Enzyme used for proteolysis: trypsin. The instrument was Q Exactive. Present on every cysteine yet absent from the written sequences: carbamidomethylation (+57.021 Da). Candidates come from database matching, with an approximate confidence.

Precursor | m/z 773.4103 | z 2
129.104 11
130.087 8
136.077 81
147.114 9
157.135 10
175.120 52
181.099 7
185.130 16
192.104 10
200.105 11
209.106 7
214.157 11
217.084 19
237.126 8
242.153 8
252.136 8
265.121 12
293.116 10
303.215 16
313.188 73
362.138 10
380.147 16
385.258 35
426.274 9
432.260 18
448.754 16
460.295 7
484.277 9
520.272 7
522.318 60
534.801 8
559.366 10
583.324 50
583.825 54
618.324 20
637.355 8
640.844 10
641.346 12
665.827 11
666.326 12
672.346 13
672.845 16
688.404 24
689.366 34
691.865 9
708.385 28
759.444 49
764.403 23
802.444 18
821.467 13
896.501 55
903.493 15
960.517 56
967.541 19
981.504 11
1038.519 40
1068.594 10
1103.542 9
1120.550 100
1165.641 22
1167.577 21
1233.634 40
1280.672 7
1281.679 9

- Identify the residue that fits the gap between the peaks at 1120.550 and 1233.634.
  It works out to 113.084, which fits leucine or isoleucine (L/I) (residue mass 113.084).

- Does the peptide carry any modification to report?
  No, none.

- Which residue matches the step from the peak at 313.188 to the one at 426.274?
  The separation is 113.086, consistent with leucine or isoleucine (L/I) at residue mass 113.084.

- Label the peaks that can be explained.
  175.120 -> y1 | 303.215 -> y2 | 432.260 -> y3 | 618.324 -> y5 | 689.366 -> y6 | 802.444 -> y7 | 903.493 -> y8 | 960.517 -> y9 | 1120.550 -> y10 | 1233.634 -> y11 | 185.130 -> b2 | 313.188 -> b3 | 426.274 -> b4 | 672.346 -> y12-H2O++ | 672.845 -> y12-NH3++ | 157.135 -> a2 | 764.403 -> precursor-H2O++

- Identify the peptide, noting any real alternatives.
  LAQICGTIAADEKR
Probability: 99%

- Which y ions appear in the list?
  y1, y2, y3, y5, y6, y7, y8, y9, y10 and y11.

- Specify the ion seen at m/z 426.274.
  m/z 426.274 is due to b4, that is, the first 4 residues (LAQI), charge 1+.

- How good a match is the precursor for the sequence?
  The m/z should be 773.4063 in theory, so the error is +5.2 ppm.